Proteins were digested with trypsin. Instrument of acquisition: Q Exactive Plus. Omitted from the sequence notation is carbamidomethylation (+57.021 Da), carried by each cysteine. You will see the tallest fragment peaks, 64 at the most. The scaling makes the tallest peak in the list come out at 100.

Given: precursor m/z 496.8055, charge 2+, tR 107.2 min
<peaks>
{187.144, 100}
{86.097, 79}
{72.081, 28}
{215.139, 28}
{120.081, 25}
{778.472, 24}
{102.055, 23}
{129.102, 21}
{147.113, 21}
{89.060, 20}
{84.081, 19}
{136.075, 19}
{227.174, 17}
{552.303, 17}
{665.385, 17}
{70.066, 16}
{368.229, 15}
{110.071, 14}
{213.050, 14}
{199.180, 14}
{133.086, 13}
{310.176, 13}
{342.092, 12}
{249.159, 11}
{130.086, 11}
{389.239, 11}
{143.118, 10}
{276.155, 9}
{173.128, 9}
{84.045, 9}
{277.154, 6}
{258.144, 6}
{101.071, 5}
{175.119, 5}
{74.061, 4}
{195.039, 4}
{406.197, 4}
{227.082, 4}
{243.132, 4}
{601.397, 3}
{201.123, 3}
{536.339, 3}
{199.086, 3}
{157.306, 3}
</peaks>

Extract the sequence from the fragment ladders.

The precursor ion at m/z 496.8055 carries charge 2+, so its neutral mass is 991.596 Da.

y ions, from the C-terminus, starting at water plus a proton (19.018):
y1 147.113: +128.095 = K
y2 276.155: +129.042 = E
y3 389.239: +113.084 = L/I
y4 552.303: +163.064 = Y
y5 665.385: +113.082 = L/I
y6 778.472: +113.087 = L/I
MH+ minus the last y ion: 214.13 = a gap (could be L/I + T, in either order)

Together the steps give {214.13}LLYLEK, with each open stretch written as its mass. L is written for L/I.

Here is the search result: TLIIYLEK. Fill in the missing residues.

Gap 214.13 -> TL (214.132)
Calculated mass 991.595 Da; observed 991.596 Da.

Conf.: 99%
Identified fragments: y1 147.113, y2 276.155, y3 389.239, y4 552.303, y5 665.385, y6 778.472, b2 215.139, y1-H2O 129.102, y1-NH3 130.086, y2-H2O 258.144, a1 74.061, a2 187.144, int(LI-CO) 199.180, int(LI) 227.174, int(LE) 243.132, int(IY-CO) 249.159, int(IY) 277.154, int(YLE) 406.197, Imm-E-H2O 84.045, Imm-K-NH3 84.081, Imm-L/I 86.097, Imm-E 102.055, Imm-Y 136.075